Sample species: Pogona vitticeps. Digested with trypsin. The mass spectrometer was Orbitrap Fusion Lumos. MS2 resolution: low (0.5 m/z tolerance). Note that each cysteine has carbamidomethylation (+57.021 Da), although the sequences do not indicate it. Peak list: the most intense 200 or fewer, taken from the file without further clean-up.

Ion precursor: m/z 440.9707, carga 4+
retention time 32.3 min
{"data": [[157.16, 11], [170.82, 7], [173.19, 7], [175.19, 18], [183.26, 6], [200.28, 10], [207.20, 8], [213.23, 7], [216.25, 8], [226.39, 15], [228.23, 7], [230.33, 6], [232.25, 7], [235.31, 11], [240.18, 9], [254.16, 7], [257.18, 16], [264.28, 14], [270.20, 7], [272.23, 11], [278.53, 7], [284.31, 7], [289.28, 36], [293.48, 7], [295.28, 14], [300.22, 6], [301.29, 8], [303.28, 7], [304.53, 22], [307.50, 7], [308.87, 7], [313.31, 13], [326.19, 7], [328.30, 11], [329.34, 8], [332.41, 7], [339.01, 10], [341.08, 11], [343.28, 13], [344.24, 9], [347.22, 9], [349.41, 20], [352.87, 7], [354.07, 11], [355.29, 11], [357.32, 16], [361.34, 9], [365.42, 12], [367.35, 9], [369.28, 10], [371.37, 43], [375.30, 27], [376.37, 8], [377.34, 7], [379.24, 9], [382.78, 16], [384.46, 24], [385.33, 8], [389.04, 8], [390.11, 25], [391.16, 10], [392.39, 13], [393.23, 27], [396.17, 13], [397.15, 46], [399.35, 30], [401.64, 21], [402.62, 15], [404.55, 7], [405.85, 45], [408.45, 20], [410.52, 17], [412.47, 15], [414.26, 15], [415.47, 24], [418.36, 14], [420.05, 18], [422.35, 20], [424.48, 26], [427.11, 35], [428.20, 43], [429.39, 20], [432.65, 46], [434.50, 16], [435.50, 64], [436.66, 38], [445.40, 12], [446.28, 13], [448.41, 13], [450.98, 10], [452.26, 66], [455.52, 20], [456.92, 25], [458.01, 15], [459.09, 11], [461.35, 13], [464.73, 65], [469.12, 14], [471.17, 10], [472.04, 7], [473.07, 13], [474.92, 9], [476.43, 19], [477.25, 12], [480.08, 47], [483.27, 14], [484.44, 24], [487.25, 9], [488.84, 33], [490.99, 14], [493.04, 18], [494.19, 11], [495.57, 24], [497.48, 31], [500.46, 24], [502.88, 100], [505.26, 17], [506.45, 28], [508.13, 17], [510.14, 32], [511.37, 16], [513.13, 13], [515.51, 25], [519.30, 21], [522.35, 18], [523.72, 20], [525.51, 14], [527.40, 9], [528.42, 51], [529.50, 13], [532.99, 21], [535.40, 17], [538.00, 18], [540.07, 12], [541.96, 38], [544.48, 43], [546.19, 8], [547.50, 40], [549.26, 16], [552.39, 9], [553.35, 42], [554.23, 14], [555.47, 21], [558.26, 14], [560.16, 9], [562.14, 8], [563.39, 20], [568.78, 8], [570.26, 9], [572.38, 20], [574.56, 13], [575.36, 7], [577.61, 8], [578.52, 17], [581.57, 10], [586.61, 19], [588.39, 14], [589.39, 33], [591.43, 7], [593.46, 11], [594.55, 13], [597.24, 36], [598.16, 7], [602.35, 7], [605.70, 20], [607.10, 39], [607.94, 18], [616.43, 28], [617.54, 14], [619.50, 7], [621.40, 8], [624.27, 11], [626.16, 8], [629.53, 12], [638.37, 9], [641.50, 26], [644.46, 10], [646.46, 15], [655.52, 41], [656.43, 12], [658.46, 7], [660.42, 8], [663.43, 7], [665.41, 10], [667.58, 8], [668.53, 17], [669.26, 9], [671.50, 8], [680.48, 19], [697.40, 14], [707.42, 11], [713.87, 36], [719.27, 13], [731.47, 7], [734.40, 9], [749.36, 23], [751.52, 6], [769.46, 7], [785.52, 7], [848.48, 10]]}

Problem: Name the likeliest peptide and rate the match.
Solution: NRGVTKEQVCHYGGR (0.99)

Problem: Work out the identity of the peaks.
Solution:
y1	175.19
y2	232.25
b2-NH3	254.16
y3	289.28
a3	300.22
b3	328.30
y4	452.26
y8^2	488.84
b5	528.42
b5+i	529.50
y9^2	553.35
y5	589.39
b11^2	655.52
y6	749.36
b7	785.52
y7	848.48

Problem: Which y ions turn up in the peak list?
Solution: y1, y2, y3, y4, y5, y6, y7, y8 and y9.

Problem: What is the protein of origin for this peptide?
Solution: Neurogenic locus notch homolog protein 3 isoform X1 (NOTCH3, A0ABM5FM19), residues 1079 to 1093.